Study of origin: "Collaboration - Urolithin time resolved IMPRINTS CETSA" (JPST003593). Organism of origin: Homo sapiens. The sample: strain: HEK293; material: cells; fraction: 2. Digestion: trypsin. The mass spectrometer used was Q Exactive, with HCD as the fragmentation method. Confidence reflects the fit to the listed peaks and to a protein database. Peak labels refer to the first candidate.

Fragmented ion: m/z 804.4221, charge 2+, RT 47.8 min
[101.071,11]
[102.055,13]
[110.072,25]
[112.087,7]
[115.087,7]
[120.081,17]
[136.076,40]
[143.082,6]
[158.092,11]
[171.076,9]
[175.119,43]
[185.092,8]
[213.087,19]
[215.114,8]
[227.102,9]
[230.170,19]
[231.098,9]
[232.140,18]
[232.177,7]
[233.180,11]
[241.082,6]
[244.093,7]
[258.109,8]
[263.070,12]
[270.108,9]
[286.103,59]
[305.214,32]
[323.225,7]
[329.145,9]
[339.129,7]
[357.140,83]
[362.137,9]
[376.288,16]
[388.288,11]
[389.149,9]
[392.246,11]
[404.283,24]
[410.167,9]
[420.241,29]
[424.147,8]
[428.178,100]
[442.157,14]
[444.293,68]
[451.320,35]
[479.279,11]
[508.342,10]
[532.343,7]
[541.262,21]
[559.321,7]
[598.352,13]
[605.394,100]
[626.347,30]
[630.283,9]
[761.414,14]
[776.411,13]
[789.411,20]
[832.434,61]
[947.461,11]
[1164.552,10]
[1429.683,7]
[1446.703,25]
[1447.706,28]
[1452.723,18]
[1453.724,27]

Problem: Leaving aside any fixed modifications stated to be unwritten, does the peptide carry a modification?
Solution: Yes, as follows: a TMTpro tag on the N-terminus, deamidation on N4 and carbamidomethylation on C5.

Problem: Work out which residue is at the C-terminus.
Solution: Arginine, symbol R.

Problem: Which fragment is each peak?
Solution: 175.119 [y1] | 232.140 [y2] | 444.293 [y4] | 559.321 [y5] | 832.434 [y7] | 947.461 [y8] | 404.283 [b1] | 532.343 [b2] | 776.411 [b4] | 1164.552 [b7] | 158.092 [y1-NH3] | 215.114 [y2-NH3] | 376.288 [a1] | 389.149 [N(+0.98)C(+57.02)I internal] | 101.071 [immonium Q] | 102.055 [immonium E] | 112.087 [immonium R-NH3] | 305.214 [tag ion]

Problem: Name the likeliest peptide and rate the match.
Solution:
  (+304.21)-VQEN(+0.98)C(+57.02)IDLVGR [secure, 99%]